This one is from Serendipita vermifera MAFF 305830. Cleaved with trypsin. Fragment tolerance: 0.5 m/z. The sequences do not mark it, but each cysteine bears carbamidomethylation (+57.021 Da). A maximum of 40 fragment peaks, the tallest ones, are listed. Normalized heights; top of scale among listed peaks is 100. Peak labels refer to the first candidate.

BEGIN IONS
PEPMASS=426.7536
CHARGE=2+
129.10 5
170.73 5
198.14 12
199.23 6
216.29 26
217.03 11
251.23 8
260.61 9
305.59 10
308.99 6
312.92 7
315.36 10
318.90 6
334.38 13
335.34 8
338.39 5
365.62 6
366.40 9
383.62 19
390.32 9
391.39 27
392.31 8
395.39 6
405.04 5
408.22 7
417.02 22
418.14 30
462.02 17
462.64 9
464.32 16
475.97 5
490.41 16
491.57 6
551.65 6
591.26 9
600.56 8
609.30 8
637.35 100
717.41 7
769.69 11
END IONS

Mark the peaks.
391.39: y3; 490.41: y4; 637.35: y5; 383.62: y6++; 216.29: b2; 609.30: b5; 129.10: y1-H2O; 198.14: b2-H2O; 418.14: p-H2O++; 392.31: y3 M+1; 491.57: y4 M+1

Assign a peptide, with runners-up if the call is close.
* SKFVFPK	firm, 98%

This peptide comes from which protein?
Uncharacterized protein (M408DRAFT_29148, A0A0C2WX87), residues 115 to 121.

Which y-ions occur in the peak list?
y3, y4, y5 and y6.

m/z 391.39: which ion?
m/z 391.39 is assigned as y3, that is, the last 3 residues (FPK), charge 1+.

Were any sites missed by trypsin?
1 left uncut: after K2.